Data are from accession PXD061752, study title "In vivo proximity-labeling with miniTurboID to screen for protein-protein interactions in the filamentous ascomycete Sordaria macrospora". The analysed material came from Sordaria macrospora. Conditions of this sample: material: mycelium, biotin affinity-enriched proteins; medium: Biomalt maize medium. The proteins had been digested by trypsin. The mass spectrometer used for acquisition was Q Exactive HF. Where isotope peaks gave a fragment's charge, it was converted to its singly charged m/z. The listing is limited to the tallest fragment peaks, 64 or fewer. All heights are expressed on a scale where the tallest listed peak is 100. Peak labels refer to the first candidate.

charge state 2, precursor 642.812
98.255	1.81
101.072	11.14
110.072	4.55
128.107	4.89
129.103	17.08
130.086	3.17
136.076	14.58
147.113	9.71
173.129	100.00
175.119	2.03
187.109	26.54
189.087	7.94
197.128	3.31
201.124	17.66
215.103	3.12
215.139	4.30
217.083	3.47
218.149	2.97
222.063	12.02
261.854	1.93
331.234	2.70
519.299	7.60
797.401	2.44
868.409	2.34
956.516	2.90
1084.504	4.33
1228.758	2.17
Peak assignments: {"129.103": "y1-H2O+", "130.086": "y1-NH3+", "136.076": "imm(Y)", "147.113": "y1+", "173.129": "a2+", "187.109": "VS internal", "189.087": "SE-CO internal", "201.124": "b2+", "217.083": "SE internal", "218.149": "y2+", "331.234": "y3+", "519.299": "y5+", "797.401": "y7+", "1084.504": "y10+"}
Call: TVSEAYDGMIAK 0.99
PTMs: none
Theoretical neutral mass: 1283.6068 Da
Cleavages seen: 6 of 11
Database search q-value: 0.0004
Protein: Uncharacterized protein (SMACR_01282, A0A8S8ZXI4)
Precursor neutral mass: 1283.609 Da
Specificity: one end was not made by the enzyme